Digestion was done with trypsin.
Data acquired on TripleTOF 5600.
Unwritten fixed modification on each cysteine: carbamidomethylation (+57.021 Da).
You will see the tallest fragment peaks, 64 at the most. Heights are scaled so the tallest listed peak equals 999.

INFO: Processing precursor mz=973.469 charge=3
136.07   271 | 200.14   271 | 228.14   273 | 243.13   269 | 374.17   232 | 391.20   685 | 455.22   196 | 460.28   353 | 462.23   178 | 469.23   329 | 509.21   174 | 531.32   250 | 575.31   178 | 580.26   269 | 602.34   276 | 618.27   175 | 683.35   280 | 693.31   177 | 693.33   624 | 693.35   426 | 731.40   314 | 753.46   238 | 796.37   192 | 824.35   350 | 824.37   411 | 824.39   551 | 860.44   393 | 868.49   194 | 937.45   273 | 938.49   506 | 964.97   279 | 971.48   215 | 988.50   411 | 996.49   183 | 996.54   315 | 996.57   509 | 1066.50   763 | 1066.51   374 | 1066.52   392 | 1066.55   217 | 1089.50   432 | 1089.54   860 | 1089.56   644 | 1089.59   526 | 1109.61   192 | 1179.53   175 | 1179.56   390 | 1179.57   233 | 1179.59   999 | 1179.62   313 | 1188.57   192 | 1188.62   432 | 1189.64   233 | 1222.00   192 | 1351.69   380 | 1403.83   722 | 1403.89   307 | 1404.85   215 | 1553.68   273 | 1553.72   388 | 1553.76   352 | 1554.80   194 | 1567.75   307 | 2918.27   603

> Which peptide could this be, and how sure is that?
HAEGNALMLELWSDYVTQEEAAELAK (0.99)

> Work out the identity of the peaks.
136.07 is immonium Y, 460.28 is y4, 469.23 is b9++, 509.21 is b5, 531.32 is y5, 580.26 is b6, 602.34 is y6, 683.35 is b12++, 693.33 is b7, 731.40 is y7, 824.37 is b8, 860.44 is y8, 937.45 is b9, 971.48 is y9-NH3, 988.50 is y9, 1066.50 is b10, 1089.54 is y10, 1179.59 is b11, 1188.62 is y11, 1351.69 is y12, 1553.72 is y14

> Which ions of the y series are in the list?
y4, y5, y6, y7, y8, y9, y10, y11, y12 and y14.

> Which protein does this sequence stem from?
Myosin head (A0A0K0E2W2), residues 615 to 640.

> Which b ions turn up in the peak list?
b5, b6, b7, b8, b9, b10, b11 and b12.

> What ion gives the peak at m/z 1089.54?
Ion y10 is the peak at m/z 1089.54: the last 10 residues (TQEEAAELAK), charge 1+.